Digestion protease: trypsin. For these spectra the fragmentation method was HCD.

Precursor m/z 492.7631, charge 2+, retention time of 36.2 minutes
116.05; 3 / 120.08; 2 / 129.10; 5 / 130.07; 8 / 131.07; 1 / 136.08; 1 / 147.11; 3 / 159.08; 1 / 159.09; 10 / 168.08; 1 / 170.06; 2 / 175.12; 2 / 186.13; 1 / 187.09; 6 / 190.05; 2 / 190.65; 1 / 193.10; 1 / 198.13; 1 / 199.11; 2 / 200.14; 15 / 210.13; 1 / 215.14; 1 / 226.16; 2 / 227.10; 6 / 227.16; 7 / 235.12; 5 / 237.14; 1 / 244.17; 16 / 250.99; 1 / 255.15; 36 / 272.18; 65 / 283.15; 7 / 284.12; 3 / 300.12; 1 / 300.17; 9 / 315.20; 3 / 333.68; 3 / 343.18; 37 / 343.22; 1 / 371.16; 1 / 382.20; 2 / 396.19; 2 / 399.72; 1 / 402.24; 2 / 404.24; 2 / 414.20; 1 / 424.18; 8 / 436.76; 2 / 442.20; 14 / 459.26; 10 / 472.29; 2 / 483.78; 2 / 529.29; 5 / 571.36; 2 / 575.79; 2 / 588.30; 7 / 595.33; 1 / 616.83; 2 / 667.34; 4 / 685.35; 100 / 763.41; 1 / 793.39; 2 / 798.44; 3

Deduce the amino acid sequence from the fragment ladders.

For the precursor at m/z 492.7631 in charge state 2+, the neutral mass is 983.512 Da.

y fragments, read from the C-terminus, starting with one water and one proton (19.018):
y1 147.11: +128.09 = K
y2 244.17: +97.06 = P
y3 315.20: +71.03 = A
y5 459.26: +144.06 = a gap (could be G + S, in either order)
y6 588.30: +129.04 = E
y7 685.35: +97.05 = P
y8 798.44: +113.09 = L/I
What is left from the last y ion to MH+: 186.08 = W

Putting the steps together: WLPE<144.06>APK. This is not a full sequence. Read L as L or I.

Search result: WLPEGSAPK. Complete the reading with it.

- GS: calculated 144.053, observed 144.06
Total: 983.508 Da calculated, 983.512 Da from the precursor.

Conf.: near certain
Peak labels: 685.35: y7; 272.18: a2; 343.18: y7²⁺; 244.17: y2; 442.20: internal PEGSA; 159.09: Imm-W; 459.26: y5; 300.17: b2; 588.30: y6; 227.10: internal PE; 129.10: y1-H2O; 667.34: y7-H2O; 315.20: y3; 284.12: internal PEG; 147.11: y1; 798.44: y8; 199.11: internal PE-CO; 226.16: y2-H2O; 371.16: internal PEGS; 399.72: y8²⁺